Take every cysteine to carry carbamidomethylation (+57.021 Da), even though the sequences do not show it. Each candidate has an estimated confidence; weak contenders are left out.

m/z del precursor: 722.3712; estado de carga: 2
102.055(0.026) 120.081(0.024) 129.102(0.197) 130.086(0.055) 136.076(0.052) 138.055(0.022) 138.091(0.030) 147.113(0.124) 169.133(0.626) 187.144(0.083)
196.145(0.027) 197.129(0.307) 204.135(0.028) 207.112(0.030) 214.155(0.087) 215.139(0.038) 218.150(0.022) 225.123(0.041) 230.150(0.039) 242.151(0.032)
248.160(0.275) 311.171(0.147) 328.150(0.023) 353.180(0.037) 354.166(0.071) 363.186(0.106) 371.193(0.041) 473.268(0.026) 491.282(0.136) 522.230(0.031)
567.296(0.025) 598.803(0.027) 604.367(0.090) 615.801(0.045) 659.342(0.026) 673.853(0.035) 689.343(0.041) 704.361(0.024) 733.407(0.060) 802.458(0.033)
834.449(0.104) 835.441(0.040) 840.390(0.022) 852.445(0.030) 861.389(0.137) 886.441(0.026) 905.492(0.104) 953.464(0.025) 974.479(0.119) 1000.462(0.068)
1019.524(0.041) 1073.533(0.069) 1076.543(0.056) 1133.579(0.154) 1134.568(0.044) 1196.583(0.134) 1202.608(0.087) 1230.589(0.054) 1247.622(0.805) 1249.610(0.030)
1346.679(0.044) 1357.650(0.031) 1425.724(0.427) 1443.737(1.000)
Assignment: PVNGGNATEIKDTK
Posterior probability: 0.90
Runners-up: none close
Modifications: none
Chemical formula: C60H102N18O23
Monoisotopic mass: 1442.7365 Da
Precursor error: -6.0 ppm
Bonds covered: 13 of 13
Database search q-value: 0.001
Cleavage: one end was not made by the enzyme
Ion assignments:
1443.74 precursor
1247.62 y(12)
169.13 a(2)
197.13 b(2)
248.16 y(2)
129.10 y(1)-H2O
1133.58 y(11)
311.17 b(3)
491.28 y(4)
1196.58 b(12)
147.11 y(1)
363.19 y(3)
905.49 y(8)
834.45 y(7)
604.37 y(5)
733.41 y(6)
1076.54 y(10)
130.09 y(1)-NH3
1230.59 y(12)-NH3
615.80 y(12)-NH3^2
1346.68 y(13)
1019.52 y(9)
230.15 y(2)-H2O
673.85 y(13)^2
522.23 b(6)-NH3
598.80 b(12)^2
102.06 imm. E
473.27 y(4)-H2O
567.30 y(11)^2
953.46 b(10)
840.39 b(9)

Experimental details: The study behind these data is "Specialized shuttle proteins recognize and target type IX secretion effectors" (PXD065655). Taxon: Flavobacterium johnsoniae. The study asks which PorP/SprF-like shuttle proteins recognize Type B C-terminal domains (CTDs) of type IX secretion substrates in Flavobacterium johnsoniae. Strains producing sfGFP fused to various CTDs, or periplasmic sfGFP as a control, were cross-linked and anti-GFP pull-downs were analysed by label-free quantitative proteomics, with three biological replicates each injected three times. Recorded for this sample: strain: CJ1827 (streptomycin-resistant derivative of ATCC 17061); material: cell lysate; medium: Casitone Yeast Extract (CYE); extract: anti-GFP co-immunoprecipitation after DSSO cross-linking. The proteins had been digested by trypsin. Acquisition instrument: Q Exactive Plus. The peak lists were processed by MaxQuant, which moves fragments of known charge to their 1+ m/z.